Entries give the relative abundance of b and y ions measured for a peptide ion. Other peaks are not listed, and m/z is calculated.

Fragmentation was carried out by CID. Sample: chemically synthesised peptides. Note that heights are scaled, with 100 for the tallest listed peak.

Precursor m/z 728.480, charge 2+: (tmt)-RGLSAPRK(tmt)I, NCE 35
386.2713 19 b1
406.2530 3 b6^2
484.3036 10 b7^2
489.3598 26 y2
556.3768 13 b3
643.4089 26 b4
645.4609 6 y3
662.9325 100 b8^2
714.4460 16 b5
742.5137 13 y4
813.5508 6 y5
900.5828 6 y6
967.5999 10 b7
1013.6669 6 y7
1070.6884 65 y8

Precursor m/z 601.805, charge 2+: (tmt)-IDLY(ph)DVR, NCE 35
175.1190 3 y1
274.1874 65 y2
343.2543 3 b1
458.2812 11 b2
571.3653 2 b3
745.3280 8 y5
814.3950 2 b4
860.3550 4 y6
929.4219 100 b5
1028.4904 5 b6

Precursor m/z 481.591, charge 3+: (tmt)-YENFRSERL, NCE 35
288.2030 11 y2
393.2336 11 b1
404.2272 22 y6^2
461.2487 100 y7^2
470.2479 33 b5^2
504.2776 33 y4
522.2761 44 b2
578.2852 56 b7^2
636.3190 33 b3
656.3358 22 b8^2

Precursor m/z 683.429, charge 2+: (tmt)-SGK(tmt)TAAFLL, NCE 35
317.2022 1 b1
416.7683 3 b4^2
452.2868 15 b5^2
487.8054 39 b6^2
561.3396 87 b7^2
617.8817 100 b8^2
731.4816 1 b3
903.5664 2 b5
974.6035 3 b6
1049.6556 2 y8
1121.6719 2 b7

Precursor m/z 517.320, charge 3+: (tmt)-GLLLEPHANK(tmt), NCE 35
349.7110 12 y4^2
376.2757 4 y1
398.2374 100 y5^2
400.2757 3 b2
490.3187 17 y2
495.3027 27 b7^2
530.8213 7 b8^2
561.3558 32 y3
587.8427 3 b9^2
626.4438 5 b4
698.4147 7 y4
755.4865 76 b5
795.4675 2 y5
852.5392 2 b6

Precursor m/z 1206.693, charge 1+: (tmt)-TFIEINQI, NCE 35
478.2863 29 b2
487.2875 2 y4
591.3704 47 b3
720.4130 100 b4
833.4970 66 b5
876.4825 3 y7
947.5400 40 b6
1075.5985 28 b7

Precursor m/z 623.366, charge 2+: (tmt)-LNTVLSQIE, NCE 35
261.1445 30 y2
389.2031 9 y3
476.2351 35 y4
558.3448 9 b3
589.3192 22 y5
657.4133 39 b4
770.4974 70 b5
857.5294 22 b6
985.5880 100 b7
1098.6720 4 b8

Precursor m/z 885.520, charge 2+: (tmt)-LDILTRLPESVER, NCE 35
471.3027 11 b6^2
490.2620 51 y4
619.3046 5 y5
656.8828 3 y11^2
716.3574 100 y6
829.4414 41 y7
941.5981 46 b6
1054.6823 49 b7
1280.7776 22 b9
1367.8096 3 b10
1595.9205 19 b12

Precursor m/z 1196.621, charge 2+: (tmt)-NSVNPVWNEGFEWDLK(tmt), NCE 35
344.2131 3 b1
376.2757 13 y1
431.2452 22 b2
489.3598 81 y2
530.3136 30 b3
604.3867 17 y3
626.8242 3 y8^2
644.3565 100 b4
683.8456 1 y9^2
741.4092 15 b5
790.4661 37 y4
840.4777 61 b6
874.9459 3 y12^2
919.5087 14 y5
931.9673 1 y13^2
981.5016 2 y14^2
1026.5570 33 b7
1066.5770 14 y6
1123.5985 75 y7
1140.6000 25 b8
1252.6411 26 y8
1269.6425 34 b9
1326.6639 8 b10
1366.6841 56 y9
1473.7324 14 b11
1552.7633 61 y10
1602.7750 22 b12
1651.8318 6 y11
1748.8845 75 y12
1788.8542 8 b13
1862.9275 25 y13
1903.8812 47 b14
1961.9958 4 y14

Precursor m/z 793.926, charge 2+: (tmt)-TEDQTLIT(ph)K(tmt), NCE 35
331.2179 7 b1
376.2757 43 y1
460.2605 15 b2
506.7857 4 y6^2
557.2897 6 y2
564.2992 1 y7^2
575.2874 100 b3
670.3738 8 y3
703.3460 11 b4
783.4579 6 y4
804.3937 7 b5
884.5056 4 y5
917.4777 17 b6
1012.5641 7 y6
1030.5618 27 b7
1127.5911 3 y7
1211.5758 3 b8
1256.6337 1 y8

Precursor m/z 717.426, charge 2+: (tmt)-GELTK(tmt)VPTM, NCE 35
287.1917 2 b1
348.1588 5 y3
416.2343 10 b2
447.2272 1 y4
494.3156 51 b5^2
529.3184 7 b3
543.8498 100 b6^2
592.3762 5 b7^2
630.3660 4 b4
642.9000 20 b8^2
804.4851 5 y5
905.5328 8 y6
987.6239 7 b5
1018.6168 8 y7
1086.6923 17 b6
1147.6594 2 y8

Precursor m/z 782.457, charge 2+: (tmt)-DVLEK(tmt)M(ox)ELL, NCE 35
345.1971 40 b1
557.3496 25 b3
595.8464 7 b6^2
660.3677 49 b7^2
686.3922 42 b4
716.9097 100 b8^2
878.5219 19 y5
1007.5645 12 y6
1043.6501 7 b5
1120.6486 14 y7
1219.7169 15 y8

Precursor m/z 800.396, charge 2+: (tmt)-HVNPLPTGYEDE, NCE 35
263.0874 2 y2
367.2291 5 b1
392.1300 2 y3
444.2687 2 b6^2
466.2975 11 b2
523.3032 7 b8^2
555.1933 4 y4
580.3405 30 b3
604.8349 7 b9^2
612.2148 5 y5
669.3562 30 b10^2
677.3932 10 b4
713.2625 7 y6
726.8697 62 b11^2
790.4773 100 b5
810.3152 57 y7
887.5300 3 b6
923.3993 2 y8
988.5778 11 b7
1020.4520 21 y9
1045.5992 7 b8
1134.4950 8 y10
1208.6625 9 b9
1233.5634 1 y11
1337.7051 1 b10